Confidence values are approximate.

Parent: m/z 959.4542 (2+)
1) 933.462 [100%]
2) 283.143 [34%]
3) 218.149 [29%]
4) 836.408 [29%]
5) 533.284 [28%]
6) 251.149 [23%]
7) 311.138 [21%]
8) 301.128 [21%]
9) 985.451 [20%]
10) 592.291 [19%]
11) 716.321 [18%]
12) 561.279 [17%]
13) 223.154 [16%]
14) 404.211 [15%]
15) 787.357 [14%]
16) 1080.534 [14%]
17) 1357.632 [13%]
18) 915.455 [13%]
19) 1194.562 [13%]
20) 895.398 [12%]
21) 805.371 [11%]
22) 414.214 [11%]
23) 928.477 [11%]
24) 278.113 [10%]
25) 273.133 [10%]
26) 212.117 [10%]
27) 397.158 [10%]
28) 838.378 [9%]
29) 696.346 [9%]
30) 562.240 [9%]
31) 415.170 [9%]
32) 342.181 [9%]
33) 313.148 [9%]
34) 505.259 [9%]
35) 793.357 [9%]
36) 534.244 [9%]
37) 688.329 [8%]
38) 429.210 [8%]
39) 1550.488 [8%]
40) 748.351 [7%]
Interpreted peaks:
y2 +AK: 218.149
y4 +GE: 404.211
y5 +T: 505.259
y6 +S: 592.291
y8 +PF: 836.408
y9 +P: 933.462
y10 +F: 1080.534
y11 +N: 1194.562
y12 +Y: 1357.632
b2 +FY: 311.138
b4 +LH: 561.279
b6 +YN: 838.378
b7 +F: 985.451
y9-18: 915.455
a2: 283.143
a4: 533.284
LH-28 internal: 223.154
LH internal: 251.149
HY-28 internal: 273.133
YN internal: 278.113
HY internal: 301.128
FPP internal: 342.181
YLH internal: 414.214
HYN internal: 415.170
PPFS internal: 429.210
HYNF internal: 562.240
Candidate: FYLHYNFPPFSTGEAK [0.99]
PTMs: none | Calculated monoisotopic mass: 1916.9097 Da | Backbone bonds with an ion: 10 of 15 | From protein: Polyribonucleotide nucleotidyltransferase (pnp, A5FJZ1) | Protein positions: 383-398 | Species: Flavobacterium johnsoniae | Observed mass: 1916.894 Da | Order taken from the database: F1-Y2, L3-H4, P9-F10, G13-E14, A15-K16

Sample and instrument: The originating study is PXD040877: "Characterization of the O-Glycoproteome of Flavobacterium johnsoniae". Organism: Flavobacterium johnsoniae UW101. Cleavage enzyme: trypsin. Source instrument: Orbitrap Fusion Lumos.